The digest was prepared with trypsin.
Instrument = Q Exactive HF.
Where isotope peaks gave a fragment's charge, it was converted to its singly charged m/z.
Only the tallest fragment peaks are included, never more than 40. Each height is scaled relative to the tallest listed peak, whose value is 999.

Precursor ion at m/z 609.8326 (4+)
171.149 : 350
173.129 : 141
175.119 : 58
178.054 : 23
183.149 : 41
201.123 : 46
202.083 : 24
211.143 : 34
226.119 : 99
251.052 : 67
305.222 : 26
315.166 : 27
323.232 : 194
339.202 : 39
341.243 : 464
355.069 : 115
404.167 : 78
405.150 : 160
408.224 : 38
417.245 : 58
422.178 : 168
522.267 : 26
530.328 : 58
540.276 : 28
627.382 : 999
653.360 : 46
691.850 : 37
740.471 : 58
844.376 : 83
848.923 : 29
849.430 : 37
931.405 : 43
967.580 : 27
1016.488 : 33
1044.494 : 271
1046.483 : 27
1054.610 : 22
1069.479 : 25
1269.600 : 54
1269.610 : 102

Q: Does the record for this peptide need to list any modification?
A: No, nothing to report.

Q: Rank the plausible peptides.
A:
* SLSDQDRELPQISNLLPLLER (firm)

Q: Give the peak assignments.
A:
ion	m/z
a(2)	173.13
y(1)	175.12
LP-CO internal	183.15
b(2)	201.12
SN internal	202.08
LP internal	211.14
PQ internal	226.12
ISN internal	315.17
LPQ internal	339.20
y(3)	417.25
y(4)	530.33
PQISN internal	540.28
y(5)	627.38
PQISNL internal	653.36
b(12) 2+	691.85
y(6)	740.47
b(15) 2+	848.92
b(15) 2+ M+1	849.43
b(8)	931.41
y(8)	967.58
b(9)	1044.49
y(9)	1054.61
b(11)	1269.61

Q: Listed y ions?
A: y1, y3, y4, y5, y6, y8 and y9.

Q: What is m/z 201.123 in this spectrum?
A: Identity of m/z 201.123: b(2) - the first 2 residues (SL), charge 1+.